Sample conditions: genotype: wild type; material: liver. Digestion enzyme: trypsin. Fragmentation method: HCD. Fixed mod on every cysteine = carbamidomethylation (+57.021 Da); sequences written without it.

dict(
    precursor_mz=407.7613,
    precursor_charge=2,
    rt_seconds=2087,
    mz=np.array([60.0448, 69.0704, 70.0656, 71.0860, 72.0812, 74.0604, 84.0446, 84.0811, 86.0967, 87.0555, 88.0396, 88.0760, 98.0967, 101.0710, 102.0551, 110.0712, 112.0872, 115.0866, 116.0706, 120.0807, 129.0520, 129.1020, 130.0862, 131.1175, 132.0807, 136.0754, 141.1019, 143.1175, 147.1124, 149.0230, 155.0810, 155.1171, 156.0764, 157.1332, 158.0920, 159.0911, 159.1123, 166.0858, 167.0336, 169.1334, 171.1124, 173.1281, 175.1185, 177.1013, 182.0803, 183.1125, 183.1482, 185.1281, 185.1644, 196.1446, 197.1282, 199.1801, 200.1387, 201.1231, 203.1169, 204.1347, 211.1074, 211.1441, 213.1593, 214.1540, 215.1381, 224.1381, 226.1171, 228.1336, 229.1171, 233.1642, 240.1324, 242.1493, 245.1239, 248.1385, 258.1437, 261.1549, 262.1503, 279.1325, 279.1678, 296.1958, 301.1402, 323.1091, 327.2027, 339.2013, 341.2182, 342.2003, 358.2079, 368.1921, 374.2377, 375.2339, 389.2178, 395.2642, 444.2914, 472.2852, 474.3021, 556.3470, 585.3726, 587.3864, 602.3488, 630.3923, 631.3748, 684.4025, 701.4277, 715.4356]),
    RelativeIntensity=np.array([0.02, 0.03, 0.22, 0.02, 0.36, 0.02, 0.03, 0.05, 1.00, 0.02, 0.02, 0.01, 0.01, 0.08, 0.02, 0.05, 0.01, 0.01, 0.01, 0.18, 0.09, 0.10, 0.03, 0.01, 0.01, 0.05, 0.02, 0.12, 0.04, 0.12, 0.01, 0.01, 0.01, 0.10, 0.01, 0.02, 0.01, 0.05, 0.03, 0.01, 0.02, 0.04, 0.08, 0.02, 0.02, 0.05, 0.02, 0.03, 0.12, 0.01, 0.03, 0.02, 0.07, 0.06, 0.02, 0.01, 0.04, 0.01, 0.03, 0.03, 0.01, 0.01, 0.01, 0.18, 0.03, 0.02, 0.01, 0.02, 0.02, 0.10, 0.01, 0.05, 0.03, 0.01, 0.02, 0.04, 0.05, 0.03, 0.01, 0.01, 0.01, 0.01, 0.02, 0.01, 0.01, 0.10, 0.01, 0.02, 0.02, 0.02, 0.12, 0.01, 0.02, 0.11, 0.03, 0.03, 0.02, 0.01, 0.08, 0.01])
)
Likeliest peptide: INIVLSR, probability 0.90
Modifications: none | Molecular formula: C36H67N11O10 | Measured neutral mass: 813.508 Da | Order not fixed by the main ion series: none
Ion assignments: 86.0967: Imm-L/I, 72.0812: Imm-V, 228.1336: b2+, 474.3021: y4+, 185.1644: internal IV-CO, 587.3864: y5+, 375.2339: y3+, 701.4277: y6+, 175.1185: y1+, 200.1387: a2+, 201.1231: internal LS, 183.1125: internal LS-H2O, 211.1074: b2-NH3+, 173.1281: internal LS-CO, 213.1593: internal IV, 262.1503: y2+, 87.0555: Imm-N, 245.1239: y2-NH3+, 60.0448: Imm-S, 358.2079: y3-NH3+, 158.0920: y1-NH3+, 341.2182: b3+, 684.4025: y6-NH3+, 112.0872: Imm-R-NH3, 327.2027: internal NIV